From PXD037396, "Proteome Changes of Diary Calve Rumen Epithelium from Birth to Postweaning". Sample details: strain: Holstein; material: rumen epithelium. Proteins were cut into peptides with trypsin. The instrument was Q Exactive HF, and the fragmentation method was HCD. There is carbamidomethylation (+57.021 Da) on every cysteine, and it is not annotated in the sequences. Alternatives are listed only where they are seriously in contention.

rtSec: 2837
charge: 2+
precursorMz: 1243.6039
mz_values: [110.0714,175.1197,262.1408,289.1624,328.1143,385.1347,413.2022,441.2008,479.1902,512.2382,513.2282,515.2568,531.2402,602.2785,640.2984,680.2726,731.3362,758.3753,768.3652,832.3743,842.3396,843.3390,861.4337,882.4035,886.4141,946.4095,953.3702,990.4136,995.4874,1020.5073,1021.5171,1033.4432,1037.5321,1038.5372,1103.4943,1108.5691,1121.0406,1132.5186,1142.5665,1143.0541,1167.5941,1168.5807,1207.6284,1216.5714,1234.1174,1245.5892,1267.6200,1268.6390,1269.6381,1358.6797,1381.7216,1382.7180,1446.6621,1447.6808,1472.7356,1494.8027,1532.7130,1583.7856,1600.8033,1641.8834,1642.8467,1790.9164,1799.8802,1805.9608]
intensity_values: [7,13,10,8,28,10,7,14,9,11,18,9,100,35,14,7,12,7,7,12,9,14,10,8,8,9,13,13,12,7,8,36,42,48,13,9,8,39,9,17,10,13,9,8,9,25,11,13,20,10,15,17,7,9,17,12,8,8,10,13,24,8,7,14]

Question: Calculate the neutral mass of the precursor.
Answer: The expression (m/z − 1.00728) × 2 evaluates to 2485.193 Da.

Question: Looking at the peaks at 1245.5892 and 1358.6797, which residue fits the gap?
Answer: The gap equals 113.0905 and corresponds to leucine or isoleucine (L/I), which has a residue mass of 113.0841.

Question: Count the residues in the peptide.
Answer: 23 residues in total.

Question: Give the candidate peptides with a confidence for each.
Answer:
#1 VFPDDLAQQNLIVSNTEAPGDDK [firm, 99%]

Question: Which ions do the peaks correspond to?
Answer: y2 at 262.1408; y5 at 531.2402; y6 at 602.2785; y8 at 832.3743; y9 at 946.4095; y10 at 1033.4432; y11 at 1132.5186; y12 at 1245.5892; y13 at 1358.6797; y14 at 1472.7356; y15 at 1600.8033; y17 at 1799.8802; b7 at 758.3753; b8 at 886.4141; y5-H2O at 513.2282; y15-NH3 at 1583.7856; int PDD at 328.1143; int PGDD at 385.1347; int PDDL at 441.2008; int PDDLA at 512.2382; int PDDLAQ at 640.2984

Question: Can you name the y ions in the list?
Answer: y2, y5, y6, y8, y9, y10, y11, y12, y13, y14, y15 and y17.

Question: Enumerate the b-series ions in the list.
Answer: b7 and b8.